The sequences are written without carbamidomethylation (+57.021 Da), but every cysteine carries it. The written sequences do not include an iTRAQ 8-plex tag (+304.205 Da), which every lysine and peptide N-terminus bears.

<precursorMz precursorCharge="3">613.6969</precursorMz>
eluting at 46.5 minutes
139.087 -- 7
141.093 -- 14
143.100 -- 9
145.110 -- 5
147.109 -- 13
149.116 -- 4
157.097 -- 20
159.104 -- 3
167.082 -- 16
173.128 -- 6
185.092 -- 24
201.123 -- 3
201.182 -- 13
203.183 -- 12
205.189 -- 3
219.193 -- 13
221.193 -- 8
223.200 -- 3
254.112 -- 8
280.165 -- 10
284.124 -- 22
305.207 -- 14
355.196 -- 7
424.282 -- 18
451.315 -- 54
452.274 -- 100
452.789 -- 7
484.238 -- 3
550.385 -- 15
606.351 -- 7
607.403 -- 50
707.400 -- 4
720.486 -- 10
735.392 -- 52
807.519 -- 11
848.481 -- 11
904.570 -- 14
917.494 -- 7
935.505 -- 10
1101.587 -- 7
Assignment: FPGEISPSLGVK (0.55); else FPGELSPSLGVK (0.40)
The sequence fits with Ile and with Leu.
Neutral mass: 1838.069 Da
Assignments for the leading candidate:
m/z 157.10: GV internal
m/z 167.08: SP-H2O internal
m/z 173.13: IS-CO internal
m/z 185.09: SP internal
m/z 201.12: IS internal
m/z 284.12: PGE internal
m/z 355.20: PSLG internal
m/z 424.28: a1
m/z 451.32: y1
m/z 452.27: b1
m/z 452.79: y6^2+
m/z 484.24: PGEIS internal
m/z 550.39: y2
m/z 606.35: b3
m/z 607.40: y3
m/z 707.40: a4
m/z 720.49: y4
m/z 735.39: b4
m/z 807.52: y5
m/z 848.48: b5
m/z 904.57: y6
m/z 917.49: b6-H2O
m/z 935.51: b6
m/z 1101.59: b8-H2O

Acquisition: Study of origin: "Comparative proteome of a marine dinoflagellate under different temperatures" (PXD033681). Organism: Prorocentrum donghaiense. Trizol protein extraction, reduction/alkylation, trypsin digestion, C18 desalting, iTRAQ 8-plex labelling, high-pH reversed-phase fractionation, nano-LC-MS/MS on a Q Exactive. The peptides come from proteins digested with trypsin. These are HCD spectra acquired on Q Exactive.